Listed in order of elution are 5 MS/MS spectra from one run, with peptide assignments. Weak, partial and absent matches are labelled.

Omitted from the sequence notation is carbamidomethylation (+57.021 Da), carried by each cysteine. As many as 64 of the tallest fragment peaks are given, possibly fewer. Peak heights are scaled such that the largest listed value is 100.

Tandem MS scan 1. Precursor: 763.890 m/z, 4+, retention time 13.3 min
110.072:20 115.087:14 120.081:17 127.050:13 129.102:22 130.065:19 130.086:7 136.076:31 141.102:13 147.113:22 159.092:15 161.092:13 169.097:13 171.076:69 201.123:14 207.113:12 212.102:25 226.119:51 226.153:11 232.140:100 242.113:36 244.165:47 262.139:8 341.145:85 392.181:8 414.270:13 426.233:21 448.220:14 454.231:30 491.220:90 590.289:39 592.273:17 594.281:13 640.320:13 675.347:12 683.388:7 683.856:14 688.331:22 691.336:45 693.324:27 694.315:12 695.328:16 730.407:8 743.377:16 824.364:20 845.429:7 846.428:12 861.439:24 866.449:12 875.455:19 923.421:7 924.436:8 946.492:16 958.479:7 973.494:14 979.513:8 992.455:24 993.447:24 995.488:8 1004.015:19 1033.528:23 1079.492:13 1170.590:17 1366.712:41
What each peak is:
ion	m/z
y(2)	232.140
y(5)	491.220
y(6)	590.289
y(7)	691.336
y(9)	875.455
y(11)	1033.528
y(12)	1170.590
y(14)	1366.712
y(14)(2+)	683.856
y(17)(2+)	861.439
y(19)(2+)	946.492
y(14)-NH3(2+)	675.347
y(15)-H2O(2+)	743.377
b(2)-H2O	171.076
b(3)-H2O	242.113
a(2)	161.092
internal AP-CO	141.102
internal AP	169.097
internal TV	201.123
internal PQ	226.119
internal PQD	341.145
internal DIY	392.181
internal YAVN	448.220
internal PQDI	454.231
internal PQDIYA	688.331
imm. H	110.072
imm. F	120.081
imm. Y	136.076
Likeliest peptide: TSAPQDIYAVNGIAFHPVHGTLATVGSDGR with an M+1 precursor, medium; alternatively TSAPQDIYAVN(+0.98)GIAFHPVHGTLATVGSDGR, very low
The 1 Da shift has two readings: isotope or deamidation.

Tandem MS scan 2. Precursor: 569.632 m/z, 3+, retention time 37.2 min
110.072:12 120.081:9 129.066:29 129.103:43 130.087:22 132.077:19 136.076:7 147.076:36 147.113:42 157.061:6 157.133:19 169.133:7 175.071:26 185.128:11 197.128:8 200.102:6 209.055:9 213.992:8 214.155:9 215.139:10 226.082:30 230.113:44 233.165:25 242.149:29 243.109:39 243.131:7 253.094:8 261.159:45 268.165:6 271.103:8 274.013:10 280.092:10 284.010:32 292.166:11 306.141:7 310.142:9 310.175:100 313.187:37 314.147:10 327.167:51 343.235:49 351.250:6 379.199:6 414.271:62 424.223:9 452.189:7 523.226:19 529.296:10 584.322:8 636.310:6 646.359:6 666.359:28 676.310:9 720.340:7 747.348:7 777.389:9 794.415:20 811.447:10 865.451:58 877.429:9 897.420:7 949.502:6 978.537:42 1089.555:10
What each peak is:
ion	m/z
y(1)	147.113
y(3)	343.235
y(4)	414.271
y(5)	529.296
y(6)	666.359
y(7)	794.415
y(8)	865.451
y(9)	978.537
b(2)	175.071
y(1)-H2O	129.103
y(1)-NH3	130.087
y(7)-NH3	777.389
y(8)-H2O(2+)	424.223
b(2)-H2O	157.061
b(3)-H2O	271.103
a(2)	147.076
internal APV	268.165
internal QAI	313.187
internal NQA	314.147
internal AQHD	452.189
imm. H	110.072
Likeliest peptide: SSNQAIQIAQHDAPVK, high

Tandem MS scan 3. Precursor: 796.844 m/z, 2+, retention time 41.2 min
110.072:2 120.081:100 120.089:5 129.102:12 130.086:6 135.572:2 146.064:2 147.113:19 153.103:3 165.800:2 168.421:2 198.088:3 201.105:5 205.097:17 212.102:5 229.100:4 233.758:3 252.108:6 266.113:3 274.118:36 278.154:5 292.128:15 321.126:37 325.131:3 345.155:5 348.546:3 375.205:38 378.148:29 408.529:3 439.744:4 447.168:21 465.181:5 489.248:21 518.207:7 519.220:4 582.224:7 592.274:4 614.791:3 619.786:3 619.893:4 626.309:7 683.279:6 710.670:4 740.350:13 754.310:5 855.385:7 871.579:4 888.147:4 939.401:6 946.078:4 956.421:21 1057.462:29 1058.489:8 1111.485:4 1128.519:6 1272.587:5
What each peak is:
ion	m/z
y(1)	147.113
y(2)	278.154
y(3)	375.205
y(4)	489.248
y(5)	626.309
y(6)	740.350
y(7)	855.385
y(8)	956.421
y(9)	1057.462
y(10)	1128.519
b(2)	321.126
b(3)	378.148
b(4)	465.181
y(1)-H2O	129.102
y(1)-NH3	130.086
y(8)-NH3	939.401
y(10)-NH3	1111.485
b(4)-H2O	447.168
b(5)-H2O	518.207
a(1)	146.064
internal PM-CO	201.105
internal FG	205.097
internal NP	212.102
internal PM	229.100
internal NH	252.108
internal FGS-H2O	274.118
internal FGS	292.128
imm. H	110.072
imm. F	120.081
Likeliest peptide: (+42.01)-MFGSATTDNHNPMK, high

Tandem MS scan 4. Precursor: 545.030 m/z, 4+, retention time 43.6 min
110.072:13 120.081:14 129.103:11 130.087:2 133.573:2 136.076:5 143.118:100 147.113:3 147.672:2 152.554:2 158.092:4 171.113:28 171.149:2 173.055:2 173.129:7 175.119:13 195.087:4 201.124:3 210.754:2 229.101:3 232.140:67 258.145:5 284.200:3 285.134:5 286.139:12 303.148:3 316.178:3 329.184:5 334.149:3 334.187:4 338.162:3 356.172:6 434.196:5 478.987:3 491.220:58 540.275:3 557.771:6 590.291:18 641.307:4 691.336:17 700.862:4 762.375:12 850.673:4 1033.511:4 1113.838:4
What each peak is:
ion	m/z
y(1)	175.119
y(2)	232.140
y(4)	434.196
y(5)	491.220
y(6)	590.291
y(7)	691.336
y(8)	762.375
b(2)	171.113
b(3)	286.139
y(1)-NH3	158.092
a(2)	143.118
a(3)	258.145
internal N(+0.98)G	173.055
internal TV-CO	173.129
internal HG	195.087
internal TV	201.124
internal FH	285.134
internal ATVG	329.184
internal HPV	334.187
internal AFH	356.172
imm. H	110.072
imm. F	120.081
Likeliest peptide: AVN(+0.98)GIAFHPVHGTLATVGSDGR, fairly high

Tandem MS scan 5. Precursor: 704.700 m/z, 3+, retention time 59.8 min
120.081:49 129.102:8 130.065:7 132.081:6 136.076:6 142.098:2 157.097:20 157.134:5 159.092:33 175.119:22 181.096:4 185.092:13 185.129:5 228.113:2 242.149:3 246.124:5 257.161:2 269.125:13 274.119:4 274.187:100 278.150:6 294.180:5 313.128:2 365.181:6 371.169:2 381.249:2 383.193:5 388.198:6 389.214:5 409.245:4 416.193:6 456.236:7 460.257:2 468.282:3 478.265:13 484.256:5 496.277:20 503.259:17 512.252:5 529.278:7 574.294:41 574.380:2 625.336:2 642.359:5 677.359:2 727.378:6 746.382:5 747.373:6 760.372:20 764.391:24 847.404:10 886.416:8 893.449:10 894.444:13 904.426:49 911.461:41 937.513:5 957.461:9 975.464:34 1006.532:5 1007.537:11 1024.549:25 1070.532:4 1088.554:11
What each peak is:
ion	m/z
y(1)	175.119
y(2)	274.187
y(3)	389.214
y(4)	503.259
y(5)	574.294
y(6)	760.372
y(7)	847.404
y(8)	904.426
y(9)	975.464
y(10)	1088.554
b(2)	185.092
b(4)	383.193
b(5)	496.277
b(8)	764.391
b(9)	911.461
b(10)	1024.549
y(2)-NH3	257.161
y(8)-H2O	886.416
y(9)-H2O	957.461
y(10)-H2O	1070.532
b(4)-H2O	365.181
b(5)-H2O	478.265
b(8)-H2O	746.382
b(8)-NH3	747.373
b(9)-H2O	893.449
b(9)-NH3	894.444
b(10)-H2O	1006.532
a(2)	157.097
a(5)	468.282
internal IA-CO	157.134
internal IA	185.129
internal IAG	242.149
internal SW-CO	246.124
internal PGN	269.125
internal SW	274.119
internal PPTL	409.245
internal PGNF	416.193
internal PGNFL	529.278
internal PGNFLI	642.359
imm. F	120.081
imm. W	159.092
Likeliest peptide: SPPTLPGNFLIAGSWANDVR, high

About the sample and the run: Sample origin: Homo sapiens. Fragmented using HCD.